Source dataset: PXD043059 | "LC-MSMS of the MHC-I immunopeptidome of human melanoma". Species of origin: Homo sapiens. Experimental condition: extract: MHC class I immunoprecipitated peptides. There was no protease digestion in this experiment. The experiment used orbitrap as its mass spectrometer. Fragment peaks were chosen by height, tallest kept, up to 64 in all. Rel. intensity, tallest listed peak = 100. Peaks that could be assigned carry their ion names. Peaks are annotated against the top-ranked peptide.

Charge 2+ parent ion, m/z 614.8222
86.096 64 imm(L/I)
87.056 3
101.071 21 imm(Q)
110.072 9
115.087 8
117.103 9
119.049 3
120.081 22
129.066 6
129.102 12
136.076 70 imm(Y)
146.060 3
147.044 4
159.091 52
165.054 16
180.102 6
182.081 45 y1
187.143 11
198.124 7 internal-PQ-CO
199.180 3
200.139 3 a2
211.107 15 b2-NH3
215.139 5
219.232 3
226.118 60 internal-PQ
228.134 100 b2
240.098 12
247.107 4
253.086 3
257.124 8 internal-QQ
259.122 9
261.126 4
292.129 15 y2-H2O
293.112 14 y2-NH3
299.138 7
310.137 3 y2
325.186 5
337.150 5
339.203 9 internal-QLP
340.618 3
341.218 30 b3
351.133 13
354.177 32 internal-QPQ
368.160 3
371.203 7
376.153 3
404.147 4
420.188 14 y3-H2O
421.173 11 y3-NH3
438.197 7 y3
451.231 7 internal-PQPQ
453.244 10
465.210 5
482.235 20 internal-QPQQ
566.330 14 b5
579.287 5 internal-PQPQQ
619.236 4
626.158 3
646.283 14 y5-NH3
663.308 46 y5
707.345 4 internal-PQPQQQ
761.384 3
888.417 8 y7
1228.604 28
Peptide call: VQLPQPQQQY - 99%
Modified residues: none
Elemental formula: C55H85N15O17
Precursor mass error: +4.1 ppm
Matched intensity: 68%
Species: Homo sapiens
Precursor neutral mass: 1227.630 Da
Order not fixed by the main ion series: V1-Q2, P4-Q5, P6-Q7